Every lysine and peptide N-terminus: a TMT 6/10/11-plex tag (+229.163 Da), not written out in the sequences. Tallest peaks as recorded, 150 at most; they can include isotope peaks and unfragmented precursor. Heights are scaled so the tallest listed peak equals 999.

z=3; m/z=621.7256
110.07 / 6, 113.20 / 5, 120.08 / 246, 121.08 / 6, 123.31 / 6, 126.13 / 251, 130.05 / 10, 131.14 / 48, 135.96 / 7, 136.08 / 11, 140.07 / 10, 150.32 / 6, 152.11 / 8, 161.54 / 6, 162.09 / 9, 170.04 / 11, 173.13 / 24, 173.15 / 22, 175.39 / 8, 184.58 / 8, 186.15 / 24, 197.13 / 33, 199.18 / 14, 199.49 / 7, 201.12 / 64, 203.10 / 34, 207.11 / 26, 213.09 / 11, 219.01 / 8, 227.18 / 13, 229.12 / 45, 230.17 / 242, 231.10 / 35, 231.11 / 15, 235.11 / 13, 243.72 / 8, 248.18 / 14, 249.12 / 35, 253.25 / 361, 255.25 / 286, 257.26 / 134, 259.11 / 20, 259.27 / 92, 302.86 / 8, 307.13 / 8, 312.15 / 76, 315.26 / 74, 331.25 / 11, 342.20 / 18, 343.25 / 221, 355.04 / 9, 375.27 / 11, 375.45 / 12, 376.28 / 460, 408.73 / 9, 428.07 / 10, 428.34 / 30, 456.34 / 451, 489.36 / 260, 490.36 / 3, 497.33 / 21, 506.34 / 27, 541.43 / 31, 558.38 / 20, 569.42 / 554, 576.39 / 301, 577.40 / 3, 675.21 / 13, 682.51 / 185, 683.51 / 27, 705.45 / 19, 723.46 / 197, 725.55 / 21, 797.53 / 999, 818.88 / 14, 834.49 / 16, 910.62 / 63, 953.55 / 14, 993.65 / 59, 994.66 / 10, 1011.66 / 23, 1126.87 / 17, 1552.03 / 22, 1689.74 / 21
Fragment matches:
376.28: y1
489.36: y2
576.39: y3
723.46: y4
953.55: y6
343.25: b1
456.34: b2
569.42: b3
682.51: b4
797.53: b5
910.62: b6
1011.66: b7
558.38: y3-H2O
705.45: y4-H2O
834.49: y5-H2O
993.65: b7-H2O
315.26: a1
428.34: a2
541.43: a3
173.13: internal SL-CO
199.18: internal LL-CO
201.12: internal SL
203.10: internal TE-CO
207.11: internal FS-CO
213.09: internal TE-H2O
227.18: internal LL
229.12: internal LD
231.10: internal TE
235.11: internal FS
342.20: internal LLD
120.08: F immonium
230.17: tag ion
126.13: reporter ion
131.14: reporter ion
121.08: F immonium M+1
490.36: y2 M+1
577.40: y3 M+1
683.51: b4 M+1
994.66: b7-H2O M+1
Best hit: LLLLDLTEFSLK (99%)
Molecular formula: C83[13C]8H153N15[15N]2O23
Monoisotopic mass: 1862.1534 Da
Precursor mass error: +0.8 ppm
Bonds covered: 11 of 11
From protein: AAA+ ATPase domain-containing protein (KIW84_070795, A0A9D4VH48)
Location: 135-146
Organism: Pisum sativum
Precursor neutral mass: 1862.155 Da

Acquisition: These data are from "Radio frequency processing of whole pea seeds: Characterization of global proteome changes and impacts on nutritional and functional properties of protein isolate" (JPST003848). Source species: Lathyrus oleraceus subsp. oleraceus. The enzyme used for digestion was trypsin. The instrument used was Q Exactive.